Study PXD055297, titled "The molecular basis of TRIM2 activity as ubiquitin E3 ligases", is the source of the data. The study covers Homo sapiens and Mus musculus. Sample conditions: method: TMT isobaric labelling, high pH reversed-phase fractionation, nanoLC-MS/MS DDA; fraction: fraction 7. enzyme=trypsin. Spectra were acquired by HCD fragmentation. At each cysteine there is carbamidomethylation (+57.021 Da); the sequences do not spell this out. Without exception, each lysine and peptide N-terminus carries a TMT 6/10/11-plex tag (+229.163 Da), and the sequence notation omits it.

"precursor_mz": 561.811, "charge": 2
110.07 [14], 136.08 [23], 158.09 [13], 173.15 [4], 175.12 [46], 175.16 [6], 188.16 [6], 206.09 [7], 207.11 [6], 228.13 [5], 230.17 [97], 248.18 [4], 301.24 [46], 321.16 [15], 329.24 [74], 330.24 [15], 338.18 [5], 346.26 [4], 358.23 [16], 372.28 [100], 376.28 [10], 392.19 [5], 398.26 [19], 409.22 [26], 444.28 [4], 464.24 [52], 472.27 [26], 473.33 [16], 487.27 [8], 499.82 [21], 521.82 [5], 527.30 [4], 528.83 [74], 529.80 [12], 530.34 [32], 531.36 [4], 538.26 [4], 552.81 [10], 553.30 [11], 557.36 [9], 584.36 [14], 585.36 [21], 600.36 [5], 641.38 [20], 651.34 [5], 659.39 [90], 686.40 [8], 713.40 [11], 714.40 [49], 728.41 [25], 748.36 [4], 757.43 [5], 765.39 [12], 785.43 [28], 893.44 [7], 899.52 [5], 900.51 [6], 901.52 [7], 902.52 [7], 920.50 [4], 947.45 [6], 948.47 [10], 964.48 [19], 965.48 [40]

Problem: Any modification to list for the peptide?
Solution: No, nothing to report.

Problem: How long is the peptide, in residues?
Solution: Length: 7 residues.

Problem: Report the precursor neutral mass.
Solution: With 1.00728 as the proton mass, (m/z − 1.00728) × 2 = 1121.607 Da.

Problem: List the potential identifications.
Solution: QNLEAYR
How sure: 90%

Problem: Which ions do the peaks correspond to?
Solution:
* 175.12 = y1
* 338.18 = y2
* 409.22 = y3
* 538.26 = y4
* 651.34 = y5
* 765.39 = y6
* 358.23 = b1
* 472.27 = b2
* 585.36 = b3
* 714.40 = b4
* 785.43 = b5
* 158.09 = y1-NH3
* 321.16 = y2-NH3
* 392.19 = y3-NH3
* 748.36 = y6-NH3
* 330.24 = a1
* 444.28 = a2
* 557.36 = a3
* 686.40 = a4
* 552.81 = parent-H2O 2+
* 553.30 = parent-NH3 2+
* 136.08 = immonium Y
* 230.17 = cleaved tag

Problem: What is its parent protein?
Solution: Peregrin (BRPF1, P55201, Homo sapiens), residues 680 to 686; number of other genes with the same peptide: 1.

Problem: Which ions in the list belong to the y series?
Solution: y1, y2, y3, y4, y5 and y6.